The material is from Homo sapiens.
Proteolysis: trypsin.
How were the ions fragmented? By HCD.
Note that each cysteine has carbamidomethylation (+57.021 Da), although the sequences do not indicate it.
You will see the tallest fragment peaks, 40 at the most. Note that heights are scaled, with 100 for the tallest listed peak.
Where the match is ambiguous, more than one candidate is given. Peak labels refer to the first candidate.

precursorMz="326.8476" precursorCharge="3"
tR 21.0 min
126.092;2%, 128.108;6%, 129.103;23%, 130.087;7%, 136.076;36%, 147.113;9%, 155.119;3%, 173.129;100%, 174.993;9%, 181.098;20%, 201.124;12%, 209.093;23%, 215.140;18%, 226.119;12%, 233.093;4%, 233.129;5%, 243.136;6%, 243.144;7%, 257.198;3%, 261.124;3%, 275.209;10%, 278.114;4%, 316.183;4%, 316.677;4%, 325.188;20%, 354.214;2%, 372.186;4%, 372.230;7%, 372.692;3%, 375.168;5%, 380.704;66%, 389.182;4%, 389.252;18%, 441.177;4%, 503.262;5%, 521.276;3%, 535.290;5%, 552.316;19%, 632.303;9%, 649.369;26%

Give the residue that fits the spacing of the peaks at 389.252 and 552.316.
The two peaks differ by 163.064; this matches tyrosine (Y), residue mass 163.063.

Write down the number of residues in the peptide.
It has 8 residues.

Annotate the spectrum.
147.113: y1 +K; 275.209: y2 +K; 389.252: y3 +N; 552.316: y4 +Y; 649.369: y5 +P; 325.188: y5^2; 201.124: b2 +SL; 129.103: y1-H2O; 130.087: y1-NH3; 257.198: y2-H2O; 535.290: y4-NH3; 316.677: y5-NH3^2; 380.704: y6-H2O^2; 173.129: a2; 215.140: internal LE-CO; 233.129: internal PY-CO; 243.136: internal LE; 243.144: internal NK; 261.124: internal PY; 278.114: internal YN; 375.168: internal PYN; 503.262: internal PYNK; 136.076: imm. Y

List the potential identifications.
#1 SLEPYNKK: firm, 99%